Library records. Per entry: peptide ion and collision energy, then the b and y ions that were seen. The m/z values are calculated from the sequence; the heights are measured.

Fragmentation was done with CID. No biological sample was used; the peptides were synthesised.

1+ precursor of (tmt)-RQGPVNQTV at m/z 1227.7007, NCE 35
881.515 = 1000 "b6"
1110.622 = 712 "b8"
1009.574 = 667 "b7"
514.330 = 552 "b2"
767.473 = 368 "b5"
714.378 = 310 "y7"
386.271 = 299 "b1"
842.437 = 287 "y8"
571.351 = 218 "b3"
657.357 = 172 "y6"
668.404 = 46 "b4"
461.235 = 23 "y4"

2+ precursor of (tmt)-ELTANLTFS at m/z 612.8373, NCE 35
972.556 = 1000 "b7"
871.509 = 667 "b6"
253.118 = 333 "y2"
354.166 = 167 "y3"
573.345 = 167 "b3"
581.293 = 167 "y5"
758.425 = 167 "b5"
644.382 = 83 "b4"

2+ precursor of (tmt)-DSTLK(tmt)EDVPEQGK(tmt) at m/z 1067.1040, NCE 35
895.009 = 1000 "y12++"
1247.688 = 770 "b7"
787.451 = 610 "y5"
886.520 = 610 "y6"
1003.619 = 590 "b5"
1346.757 = 310 "b8"
1001.547 = 140 "y7"
1132.661 = 110 "b6"
1130.589 = 100 "y8"
561.356 = 90 "y3"
1572.852 = 80 "b10"
376.276 = 70 "y1"
433.297 = 60 "y2"
850.959 = 60 "b11++"
1487.847 = 60 "y9"
345.197 = 50 "b1"
800.969 = 40 "y10++"
879.470 = 40 "b12++"
1789.011 = 40 "y12"
533.277 = 30 "b3"
690.398 = 30 "y4"
722.408 = 30 "b9++"
1700.911 = 30 "b11"
1757.932 = 30 "b12"
624.348 = 20 "b7++"
744.427 = 20 "y9++"
1600.931 = 20 "y10"
1701.979 = 20 "y11"
786.930 = 10 "b10++"

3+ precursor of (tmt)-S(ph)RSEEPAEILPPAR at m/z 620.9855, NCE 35
440.262 = 1000 "y4"
654.805 = 480 "b9++"
553.346 = 470 "y5"
711.347 = 440 "b10++"
598.263 = 430 "b8++"
963.562 = 340 "y9"
449.697 = 320 "b5++"
666.430 = 320 "y6"
795.472 = 290 "y7"
482.285 = 170 "y9++"
898.387 = 150 "b5"
533.742 = 90 "b7++"
611.327 = 90 "y11++"
866.509 = 90 "y8"
769.344 = 80 "b4"
843.919 = 80 "b13++"
732.894 = 70 "y13++"
343.209 = 60 "y3"
498.223 = 60 "b6++"
759.874 = 60 "b11++"
1092.605 = 50 "y10"
220.634 = 40 "y4++"
385.176 = 40 "b4++"
808.400 = 40 "b12++"
397.169 = 30 "b1"
433.758 = 30 "y8++"
640.302 = 30 "b3"
175.119 = 20 "y1"
398.240 = 20 "y7++"
1066.477 = 20 "b7"
246.156 = 10 "y2"
995.440 = 10 "b6"
1221.647 = 10 "y11"
1308.679 = 10 "y12"

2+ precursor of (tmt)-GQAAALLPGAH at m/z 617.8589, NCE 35
854.530 = 1000 "b7"
381.188 = 720 "y4"
741.446 = 400 "b6"
1079.641 = 220 "b10"
628.362 = 110 "b5"
494.272 = 70 "y5"
557.324 = 40 "b4"
227.114 = 30 "y2"
1008.604 = 30 "b9"
284.135 = 20 "y3"
486.287 = 20 "b3"
415.250 = 10 "b2"